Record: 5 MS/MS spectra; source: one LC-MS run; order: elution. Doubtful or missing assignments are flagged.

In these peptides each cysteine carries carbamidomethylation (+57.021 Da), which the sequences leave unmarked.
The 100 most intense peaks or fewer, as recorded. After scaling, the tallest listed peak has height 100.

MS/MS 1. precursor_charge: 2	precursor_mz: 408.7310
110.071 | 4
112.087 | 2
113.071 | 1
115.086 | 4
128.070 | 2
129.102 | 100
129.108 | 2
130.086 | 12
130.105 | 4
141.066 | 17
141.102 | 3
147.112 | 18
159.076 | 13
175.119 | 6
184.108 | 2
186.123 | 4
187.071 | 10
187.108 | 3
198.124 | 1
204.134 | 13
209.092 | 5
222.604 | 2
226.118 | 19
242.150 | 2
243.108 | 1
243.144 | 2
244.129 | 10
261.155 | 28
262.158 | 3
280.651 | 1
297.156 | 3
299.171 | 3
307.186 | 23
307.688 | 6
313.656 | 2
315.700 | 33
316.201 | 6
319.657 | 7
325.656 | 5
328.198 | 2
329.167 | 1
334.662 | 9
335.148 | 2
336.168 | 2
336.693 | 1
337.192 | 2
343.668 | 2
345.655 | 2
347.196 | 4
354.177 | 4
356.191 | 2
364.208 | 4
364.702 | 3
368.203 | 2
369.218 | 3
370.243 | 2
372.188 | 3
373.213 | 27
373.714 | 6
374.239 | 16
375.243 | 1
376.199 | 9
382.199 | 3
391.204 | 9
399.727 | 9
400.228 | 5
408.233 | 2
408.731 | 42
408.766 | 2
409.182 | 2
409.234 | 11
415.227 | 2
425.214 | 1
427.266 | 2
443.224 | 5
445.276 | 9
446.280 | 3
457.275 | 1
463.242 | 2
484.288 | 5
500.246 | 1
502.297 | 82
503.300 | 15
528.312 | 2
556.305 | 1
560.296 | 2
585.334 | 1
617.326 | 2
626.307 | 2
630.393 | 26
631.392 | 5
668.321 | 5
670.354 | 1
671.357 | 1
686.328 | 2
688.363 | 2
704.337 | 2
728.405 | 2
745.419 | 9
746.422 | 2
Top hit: ADKGALGGK [high, 90%]
Residues the ladder does not order: none
Peak labels: y1-H2O at 129.102 | y6 at 502.297 | prec++ at 408.731 | y7++ at 315.700 | y3 at 261.155 | y8++ at 373.213 | y7 at 630.393 | y7-NH3++ at 307.186 | y1 at 147.112 | y4 at 374.239 | y6 isotope at 503.300 | y2 at 204.134 | a2 at 159.076 | y1-NH3 at 130.086 | prec++ isotope at 409.234 | y3-NH3 at 244.129 | b2 at 187.071 | prec-H2O++ at 399.727 | y5 at 445.276 | y8 at 745.419 | y8++ isotope at 373.714 | y7-NH3++ isotope at 307.688 | y7++ isotope at 316.201 | y7 isotope at 631.392 | prec-H2O++ isotope at 400.228 | b5 at 443.224 | y1-H2O isotope at 130.105 | y8-H2O++ at 364.208 | y2-H2O at 186.123 | b4-H2O at 354.177 | y8-NH3++ at 364.702 | b4 at 372.188 | y5 isotope at 446.280 | b3-H2O at 297.156 | internal GALG at 299.171 | y3 isotope at 262.158 | y2-NH3 at 187.108 | internal KGAL at 370.243 | internal GAL at 242.150 | y8 isotope at 746.422 | y3-H2O at 243.144 | a6 at 528.312 | a5 at 415.227 | b6 at 556.305 | y4 isotope at 375.243 | b5-H2O at 425.214 | b8 at 670.354

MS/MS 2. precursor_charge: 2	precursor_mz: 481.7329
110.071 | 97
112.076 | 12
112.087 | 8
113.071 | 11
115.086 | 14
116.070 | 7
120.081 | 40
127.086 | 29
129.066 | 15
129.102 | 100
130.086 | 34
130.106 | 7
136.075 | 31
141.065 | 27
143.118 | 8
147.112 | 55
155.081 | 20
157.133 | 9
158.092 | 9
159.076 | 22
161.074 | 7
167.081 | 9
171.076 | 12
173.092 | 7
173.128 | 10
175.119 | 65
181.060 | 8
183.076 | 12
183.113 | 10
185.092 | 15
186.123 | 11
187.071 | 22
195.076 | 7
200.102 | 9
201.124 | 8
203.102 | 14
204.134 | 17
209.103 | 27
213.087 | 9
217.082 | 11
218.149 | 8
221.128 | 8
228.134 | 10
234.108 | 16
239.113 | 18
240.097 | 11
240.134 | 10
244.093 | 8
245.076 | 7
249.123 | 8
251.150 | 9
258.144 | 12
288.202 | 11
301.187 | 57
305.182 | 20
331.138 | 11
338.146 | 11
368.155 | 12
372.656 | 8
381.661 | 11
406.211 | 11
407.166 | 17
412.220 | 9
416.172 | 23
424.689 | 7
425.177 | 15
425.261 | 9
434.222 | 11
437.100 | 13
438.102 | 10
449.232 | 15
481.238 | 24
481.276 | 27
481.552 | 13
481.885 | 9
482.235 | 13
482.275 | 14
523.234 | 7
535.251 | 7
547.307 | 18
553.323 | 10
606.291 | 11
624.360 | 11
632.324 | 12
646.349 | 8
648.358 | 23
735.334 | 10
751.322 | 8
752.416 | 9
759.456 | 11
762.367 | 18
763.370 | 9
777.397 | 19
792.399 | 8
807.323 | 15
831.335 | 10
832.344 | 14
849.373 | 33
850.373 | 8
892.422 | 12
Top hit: INEAEMQK [high, 90%]
Residues the ladder does not order: M6-Q7
Peak labels: y1-H2O at 129.102 | y1 at 147.112 | y1-NH3 at 130.086 | y7 at 849.373 | y7-NH3 at 832.344 | y2-NH3 at 258.144 | y5 at 606.291 | y3 at 406.211 | y6 at 735.334 | b2 at 228.134 | y7 isotope at 850.373 | y4 at 535.251 | y1-H2O isotope at 130.106

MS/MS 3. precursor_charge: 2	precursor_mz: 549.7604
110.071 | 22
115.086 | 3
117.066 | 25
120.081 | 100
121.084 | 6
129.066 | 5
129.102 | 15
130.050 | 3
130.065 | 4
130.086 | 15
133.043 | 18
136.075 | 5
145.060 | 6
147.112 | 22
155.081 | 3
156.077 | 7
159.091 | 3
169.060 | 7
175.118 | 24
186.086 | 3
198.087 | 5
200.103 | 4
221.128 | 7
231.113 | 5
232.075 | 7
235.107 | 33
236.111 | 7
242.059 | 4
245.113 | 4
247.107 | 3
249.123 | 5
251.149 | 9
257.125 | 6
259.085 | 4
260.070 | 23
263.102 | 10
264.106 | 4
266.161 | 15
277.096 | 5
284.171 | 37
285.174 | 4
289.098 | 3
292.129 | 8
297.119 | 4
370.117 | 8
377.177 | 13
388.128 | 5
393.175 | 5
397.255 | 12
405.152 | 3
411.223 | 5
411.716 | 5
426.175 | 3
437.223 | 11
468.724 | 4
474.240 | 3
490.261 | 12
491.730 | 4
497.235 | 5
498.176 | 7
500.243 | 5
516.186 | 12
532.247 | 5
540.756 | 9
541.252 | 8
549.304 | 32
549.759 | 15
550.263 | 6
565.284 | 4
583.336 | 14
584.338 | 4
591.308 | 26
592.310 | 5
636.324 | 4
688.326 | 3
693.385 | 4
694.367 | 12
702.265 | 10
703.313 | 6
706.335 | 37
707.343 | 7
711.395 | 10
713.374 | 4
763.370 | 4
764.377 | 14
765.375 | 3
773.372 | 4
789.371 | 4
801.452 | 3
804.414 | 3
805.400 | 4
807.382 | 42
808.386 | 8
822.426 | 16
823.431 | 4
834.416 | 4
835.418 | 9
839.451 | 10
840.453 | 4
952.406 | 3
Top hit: SGFTDTISDR [high, 90%]
Residues the ladder does not order: S1-G2, S8-D9
Peak labels: imm(F) at 120.081 | y7 at 807.382 | y6 at 706.335 | y5 at 591.308 | a2 at 117.066 | y1 at 175.118 | prec++ at 549.759 | y3 at 377.177 | y4 at 490.261 | prec-H2O++ at 540.756 | b3 at 292.129 | y7 isotope at 808.386 | y6 isotope at 707.343 | imm(F) isotope at 121.084 | b2 at 145.060 | prec++ isotope at 550.263 | y9-H2O++ at 497.235 | b4 at 393.175 | y5 isotope at 592.310 | y8-H2O++ at 468.724 | y7-H2O at 789.371 | y6-H2O at 688.326

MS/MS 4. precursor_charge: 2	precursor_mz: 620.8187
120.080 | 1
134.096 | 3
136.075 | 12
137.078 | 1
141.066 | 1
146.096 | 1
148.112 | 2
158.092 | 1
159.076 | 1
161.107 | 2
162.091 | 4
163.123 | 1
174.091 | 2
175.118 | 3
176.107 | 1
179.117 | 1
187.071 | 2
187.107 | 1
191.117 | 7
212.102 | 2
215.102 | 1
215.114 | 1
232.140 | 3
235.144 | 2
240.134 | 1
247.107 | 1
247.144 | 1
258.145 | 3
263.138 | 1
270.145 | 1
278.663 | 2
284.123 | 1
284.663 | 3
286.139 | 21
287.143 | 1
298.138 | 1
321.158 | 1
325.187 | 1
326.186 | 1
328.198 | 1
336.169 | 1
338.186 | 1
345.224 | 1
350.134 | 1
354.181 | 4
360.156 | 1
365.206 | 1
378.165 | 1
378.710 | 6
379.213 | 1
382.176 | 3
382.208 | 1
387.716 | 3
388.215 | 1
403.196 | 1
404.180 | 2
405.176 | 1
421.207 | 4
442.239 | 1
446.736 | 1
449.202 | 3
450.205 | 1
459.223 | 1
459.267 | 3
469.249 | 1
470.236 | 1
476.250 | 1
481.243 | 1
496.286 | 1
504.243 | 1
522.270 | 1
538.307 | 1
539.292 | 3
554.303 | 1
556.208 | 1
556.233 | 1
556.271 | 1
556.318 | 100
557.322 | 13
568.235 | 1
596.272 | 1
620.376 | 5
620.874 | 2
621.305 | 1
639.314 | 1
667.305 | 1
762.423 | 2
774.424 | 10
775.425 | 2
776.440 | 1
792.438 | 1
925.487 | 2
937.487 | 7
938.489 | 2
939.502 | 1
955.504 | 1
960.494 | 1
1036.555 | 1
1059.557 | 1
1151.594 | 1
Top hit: unknown

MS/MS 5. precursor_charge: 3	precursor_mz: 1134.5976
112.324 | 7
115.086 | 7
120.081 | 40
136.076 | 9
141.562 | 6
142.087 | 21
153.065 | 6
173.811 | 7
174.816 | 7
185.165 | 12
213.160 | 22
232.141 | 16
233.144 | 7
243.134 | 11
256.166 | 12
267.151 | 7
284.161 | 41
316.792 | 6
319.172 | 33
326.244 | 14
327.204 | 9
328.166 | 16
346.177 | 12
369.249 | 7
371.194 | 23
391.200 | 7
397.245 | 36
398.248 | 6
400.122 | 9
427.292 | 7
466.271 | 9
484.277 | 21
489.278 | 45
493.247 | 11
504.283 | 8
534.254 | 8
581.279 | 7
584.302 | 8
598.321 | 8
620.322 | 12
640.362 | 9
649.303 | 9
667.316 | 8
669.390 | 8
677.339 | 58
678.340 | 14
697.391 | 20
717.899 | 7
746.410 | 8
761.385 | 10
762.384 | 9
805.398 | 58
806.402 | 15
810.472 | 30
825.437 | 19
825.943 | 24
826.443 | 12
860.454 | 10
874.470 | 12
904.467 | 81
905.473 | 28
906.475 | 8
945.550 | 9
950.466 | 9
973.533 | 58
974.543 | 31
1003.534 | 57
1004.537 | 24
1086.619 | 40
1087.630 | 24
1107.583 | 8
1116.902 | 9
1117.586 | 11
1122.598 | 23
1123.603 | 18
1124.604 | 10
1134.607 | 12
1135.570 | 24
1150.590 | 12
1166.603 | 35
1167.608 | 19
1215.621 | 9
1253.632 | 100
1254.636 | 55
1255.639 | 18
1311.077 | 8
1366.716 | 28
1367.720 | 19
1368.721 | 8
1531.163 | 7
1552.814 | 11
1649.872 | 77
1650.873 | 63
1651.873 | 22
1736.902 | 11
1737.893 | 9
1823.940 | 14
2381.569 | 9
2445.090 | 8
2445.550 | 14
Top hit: no peptide assigned

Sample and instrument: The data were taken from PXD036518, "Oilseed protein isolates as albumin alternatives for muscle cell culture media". Alkaline extraction (pH 12.5), acid precipitation (pH 4.5), resolubilization at pH 7.2, 3 kDa ultrafiltration; DTT/IAA, S-trap trypsin digestion; nanoLC C18 100-min gradient, Orbitrap Exploris 480 DDA. Conditions of this sample: organism: Brassica napus; material: rapeseed protein isolate; extract: alkaline extraction, acid precipitation, soluble at pH 7.2, ultrafiltration 3 kDa. The digest was prepared with trypsin. Instrument: Orbitrap Exploris 480; fragmentation: HCD.